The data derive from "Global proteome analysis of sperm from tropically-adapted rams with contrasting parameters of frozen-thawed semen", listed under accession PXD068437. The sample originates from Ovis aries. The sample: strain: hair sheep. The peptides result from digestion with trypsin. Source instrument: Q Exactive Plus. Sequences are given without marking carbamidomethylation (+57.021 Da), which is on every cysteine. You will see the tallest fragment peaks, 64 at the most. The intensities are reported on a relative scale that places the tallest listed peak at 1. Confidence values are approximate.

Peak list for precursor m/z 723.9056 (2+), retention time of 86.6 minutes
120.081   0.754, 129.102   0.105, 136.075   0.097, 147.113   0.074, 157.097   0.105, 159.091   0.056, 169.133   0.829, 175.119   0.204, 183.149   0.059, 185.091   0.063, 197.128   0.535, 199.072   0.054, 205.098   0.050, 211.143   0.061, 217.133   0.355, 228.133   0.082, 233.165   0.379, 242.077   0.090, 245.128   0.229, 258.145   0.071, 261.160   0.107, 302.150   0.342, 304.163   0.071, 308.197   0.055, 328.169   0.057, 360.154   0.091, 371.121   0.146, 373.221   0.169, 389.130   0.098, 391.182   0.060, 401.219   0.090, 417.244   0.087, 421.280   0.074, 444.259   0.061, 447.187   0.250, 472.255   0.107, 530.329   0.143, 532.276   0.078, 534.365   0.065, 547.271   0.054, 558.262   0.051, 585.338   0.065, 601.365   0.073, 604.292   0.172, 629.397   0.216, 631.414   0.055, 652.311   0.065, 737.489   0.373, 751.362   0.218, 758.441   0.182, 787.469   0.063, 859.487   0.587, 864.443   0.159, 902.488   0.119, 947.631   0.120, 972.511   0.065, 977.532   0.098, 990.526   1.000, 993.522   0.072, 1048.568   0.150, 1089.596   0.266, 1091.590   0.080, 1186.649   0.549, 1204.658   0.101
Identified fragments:
  175.119 y1
  304.163 y2
  417.244 y3
  530.329 y4
  629.397 y5
  758.441 y6
  859.487 y7
  990.526 y8
  1089.596 y9
  1186.649 y10
  261.160 b2
  972.511 y8-H2O
  233.165 a2
  169.133 internal PV-CO
  183.149 internal LP-CO
  197.128 internal PV
  211.143 internal LP
  328.169 internal PVM
  558.262 internal PVMTE
  120.081 immonium F
Match: FLPVMTEVLLER
Reliability: 0.99
Not ruled out: -
PTMs: none; Elemental formula: C67H111N15O18S; Calculated monoisotopic mass: 1445.7952 Da; Mass error: +1.0 ppm; Explained intensity: 55%; Bonds covered: 10 of 11; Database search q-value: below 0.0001; Measured neutral mass: 1445.797 Da; Order not fixed by the main ion series: F1-L2